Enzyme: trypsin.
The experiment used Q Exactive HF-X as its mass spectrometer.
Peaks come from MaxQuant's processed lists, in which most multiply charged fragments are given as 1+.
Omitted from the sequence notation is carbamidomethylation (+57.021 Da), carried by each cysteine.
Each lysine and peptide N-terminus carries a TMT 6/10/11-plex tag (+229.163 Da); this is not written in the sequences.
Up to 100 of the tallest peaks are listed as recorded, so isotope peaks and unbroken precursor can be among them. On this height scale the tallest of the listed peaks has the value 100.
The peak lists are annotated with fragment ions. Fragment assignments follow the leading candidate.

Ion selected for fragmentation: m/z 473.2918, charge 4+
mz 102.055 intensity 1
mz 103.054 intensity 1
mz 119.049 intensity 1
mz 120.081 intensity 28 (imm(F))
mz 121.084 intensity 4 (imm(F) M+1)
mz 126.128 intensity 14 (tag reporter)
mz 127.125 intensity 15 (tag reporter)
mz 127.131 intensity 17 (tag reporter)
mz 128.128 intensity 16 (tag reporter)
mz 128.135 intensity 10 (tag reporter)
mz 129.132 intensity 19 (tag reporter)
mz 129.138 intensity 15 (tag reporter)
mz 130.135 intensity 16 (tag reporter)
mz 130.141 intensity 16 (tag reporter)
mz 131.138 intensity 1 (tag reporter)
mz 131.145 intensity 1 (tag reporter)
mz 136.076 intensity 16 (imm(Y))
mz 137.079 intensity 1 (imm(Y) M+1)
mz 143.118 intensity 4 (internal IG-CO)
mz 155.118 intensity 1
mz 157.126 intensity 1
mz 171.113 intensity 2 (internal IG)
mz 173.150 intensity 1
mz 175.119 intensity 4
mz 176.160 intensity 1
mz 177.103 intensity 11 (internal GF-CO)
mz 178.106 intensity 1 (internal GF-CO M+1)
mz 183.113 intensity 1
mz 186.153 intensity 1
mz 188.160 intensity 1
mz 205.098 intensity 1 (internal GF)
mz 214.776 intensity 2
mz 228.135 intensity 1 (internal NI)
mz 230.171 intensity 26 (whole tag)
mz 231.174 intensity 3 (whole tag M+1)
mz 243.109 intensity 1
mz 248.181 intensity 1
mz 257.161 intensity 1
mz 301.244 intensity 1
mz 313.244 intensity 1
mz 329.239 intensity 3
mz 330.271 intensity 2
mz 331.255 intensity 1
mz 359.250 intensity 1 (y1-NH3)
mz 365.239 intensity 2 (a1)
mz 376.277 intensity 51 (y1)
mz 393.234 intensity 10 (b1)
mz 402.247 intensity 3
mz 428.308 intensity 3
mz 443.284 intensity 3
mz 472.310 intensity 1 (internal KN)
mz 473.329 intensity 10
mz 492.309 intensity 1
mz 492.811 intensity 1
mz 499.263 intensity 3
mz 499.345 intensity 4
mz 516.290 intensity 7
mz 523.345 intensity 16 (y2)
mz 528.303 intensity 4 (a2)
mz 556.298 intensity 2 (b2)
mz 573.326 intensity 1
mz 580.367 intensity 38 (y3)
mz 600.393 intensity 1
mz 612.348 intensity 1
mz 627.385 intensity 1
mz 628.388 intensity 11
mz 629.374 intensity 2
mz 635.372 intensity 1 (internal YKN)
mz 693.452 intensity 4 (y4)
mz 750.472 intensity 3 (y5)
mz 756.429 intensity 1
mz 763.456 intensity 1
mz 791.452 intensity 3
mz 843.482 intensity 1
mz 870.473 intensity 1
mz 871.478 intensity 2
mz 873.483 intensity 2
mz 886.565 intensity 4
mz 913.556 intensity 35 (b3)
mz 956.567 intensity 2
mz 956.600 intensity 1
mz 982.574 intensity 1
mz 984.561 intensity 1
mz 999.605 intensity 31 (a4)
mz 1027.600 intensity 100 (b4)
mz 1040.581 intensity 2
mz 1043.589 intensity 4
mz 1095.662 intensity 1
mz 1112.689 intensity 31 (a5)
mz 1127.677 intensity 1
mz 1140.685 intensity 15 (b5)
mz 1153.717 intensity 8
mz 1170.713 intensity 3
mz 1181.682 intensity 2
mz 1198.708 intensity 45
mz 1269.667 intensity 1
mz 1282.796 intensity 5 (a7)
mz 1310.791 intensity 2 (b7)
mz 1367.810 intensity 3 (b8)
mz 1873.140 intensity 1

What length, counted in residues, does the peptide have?
Its length is 10 residues.

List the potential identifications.
YYKNIGLGFK
How sure: 99%

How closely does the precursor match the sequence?
That is an error of -0.1 ppm, since the calculated m/z is 473.2919.